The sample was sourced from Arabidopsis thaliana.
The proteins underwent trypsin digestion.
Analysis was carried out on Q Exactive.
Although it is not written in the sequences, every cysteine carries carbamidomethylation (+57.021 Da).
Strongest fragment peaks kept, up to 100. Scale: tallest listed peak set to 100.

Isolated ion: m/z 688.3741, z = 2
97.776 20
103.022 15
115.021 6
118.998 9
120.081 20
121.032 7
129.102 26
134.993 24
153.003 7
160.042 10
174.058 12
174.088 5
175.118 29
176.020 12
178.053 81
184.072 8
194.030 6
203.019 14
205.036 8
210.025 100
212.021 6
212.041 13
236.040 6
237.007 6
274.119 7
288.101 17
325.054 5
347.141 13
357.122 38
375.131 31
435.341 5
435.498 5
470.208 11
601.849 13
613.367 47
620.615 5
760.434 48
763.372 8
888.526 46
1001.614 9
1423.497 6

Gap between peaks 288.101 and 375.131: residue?
It works out to 87.030, which fits serine (S) (residue mass 87.032).

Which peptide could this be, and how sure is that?
[+42.0106]-MNSIKFPILDR - 99%

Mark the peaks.
120.081: imm. F, 174.058: b1, 175.118: y1, 288.101: b2, 347.141: a3, 357.122: b3-H2O, 375.131: b3, 470.208: b4-H2O, 601.849: y10++, 613.367: y5, 760.434: y6, 763.372: b6, 888.526: y7, 1001.614: y8

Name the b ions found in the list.
b1, b2, b3 and b6.